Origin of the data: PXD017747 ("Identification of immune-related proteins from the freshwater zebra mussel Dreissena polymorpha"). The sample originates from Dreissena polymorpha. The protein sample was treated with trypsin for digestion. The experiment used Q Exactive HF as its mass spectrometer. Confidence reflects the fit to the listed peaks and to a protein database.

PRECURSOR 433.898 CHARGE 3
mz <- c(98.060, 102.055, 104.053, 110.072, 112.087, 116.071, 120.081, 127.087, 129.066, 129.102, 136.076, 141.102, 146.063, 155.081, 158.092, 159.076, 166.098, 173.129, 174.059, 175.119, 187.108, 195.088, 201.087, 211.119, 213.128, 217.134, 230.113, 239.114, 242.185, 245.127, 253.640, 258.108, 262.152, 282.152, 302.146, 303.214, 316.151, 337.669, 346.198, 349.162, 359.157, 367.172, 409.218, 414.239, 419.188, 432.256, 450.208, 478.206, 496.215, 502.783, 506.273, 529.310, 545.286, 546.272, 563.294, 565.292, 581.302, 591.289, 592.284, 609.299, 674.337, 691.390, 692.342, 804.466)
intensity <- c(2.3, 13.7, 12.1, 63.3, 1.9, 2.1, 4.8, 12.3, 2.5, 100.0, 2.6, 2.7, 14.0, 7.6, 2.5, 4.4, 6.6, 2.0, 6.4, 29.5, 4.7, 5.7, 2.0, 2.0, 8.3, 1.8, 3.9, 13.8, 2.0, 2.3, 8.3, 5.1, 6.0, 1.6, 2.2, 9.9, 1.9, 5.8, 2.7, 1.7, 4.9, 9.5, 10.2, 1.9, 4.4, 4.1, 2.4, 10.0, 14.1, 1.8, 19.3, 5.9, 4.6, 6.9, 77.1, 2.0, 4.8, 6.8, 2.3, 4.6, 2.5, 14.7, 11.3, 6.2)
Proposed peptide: HTGAELKGPFSR [99%]
Share of listed intensity explained: 63%
Cleavages seen: 10 of 11
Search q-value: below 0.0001
Protein's organism: Dreissena polymorpha
Stretches of unproven order: H1-T2
Annotation:
y1	175.119
y2	262.152
y3	409.218
y4	506.273
y4^2+	253.640
y5	563.294
y5^2+	282.152
y6	691.390
y6^2+	346.198
y7	804.466
y9^2+	502.783
b2	239.114
b4	367.172
b5	496.215
b6	609.299
y1-NH3	158.092
y2-NH3	245.127
y5-H2O	545.286
y5-NH3	546.272
b4-H2O	349.162
b5-H2O	478.206
b6-H2O	591.289
a2	211.119
a6	581.302
int(GP-CO)	127.087
int(GA)	129.066
int(GP)	155.081
int(TG)	159.076
int(AE)	201.087
int(TGA)	230.113
int(LK)	242.185
int(GAE)	258.108
int(TGAE)	359.157
imm(E)	102.055
imm(H)	110.072
imm(R-NH3)	112.087
imm(F)	120.081